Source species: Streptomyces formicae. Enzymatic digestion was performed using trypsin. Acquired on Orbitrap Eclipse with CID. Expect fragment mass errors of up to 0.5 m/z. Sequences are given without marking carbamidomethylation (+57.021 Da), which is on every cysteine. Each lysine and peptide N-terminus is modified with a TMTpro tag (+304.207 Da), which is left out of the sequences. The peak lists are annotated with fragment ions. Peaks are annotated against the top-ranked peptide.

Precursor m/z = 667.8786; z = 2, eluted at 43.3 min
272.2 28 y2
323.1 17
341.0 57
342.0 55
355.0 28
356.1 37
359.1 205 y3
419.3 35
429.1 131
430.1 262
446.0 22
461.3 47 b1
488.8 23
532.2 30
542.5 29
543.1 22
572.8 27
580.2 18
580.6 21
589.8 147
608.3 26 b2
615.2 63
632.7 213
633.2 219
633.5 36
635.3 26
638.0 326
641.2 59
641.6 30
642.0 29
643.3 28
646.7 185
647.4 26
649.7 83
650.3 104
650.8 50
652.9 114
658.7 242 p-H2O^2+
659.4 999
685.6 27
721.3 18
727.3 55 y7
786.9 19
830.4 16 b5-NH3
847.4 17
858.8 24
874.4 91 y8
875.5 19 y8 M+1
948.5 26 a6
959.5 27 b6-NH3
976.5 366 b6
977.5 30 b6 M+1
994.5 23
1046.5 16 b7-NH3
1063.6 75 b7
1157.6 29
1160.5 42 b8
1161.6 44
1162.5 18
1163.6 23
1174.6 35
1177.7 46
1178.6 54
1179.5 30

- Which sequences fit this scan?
  RFPAAESPR
Certainty: 0.95
Other candidates: n/a

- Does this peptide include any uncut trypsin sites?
  1 altogether: after R1.

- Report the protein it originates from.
  Nucleotide pyrophosphohydrolase (KY5_6095, A0A291QI42), residues 103 to 111.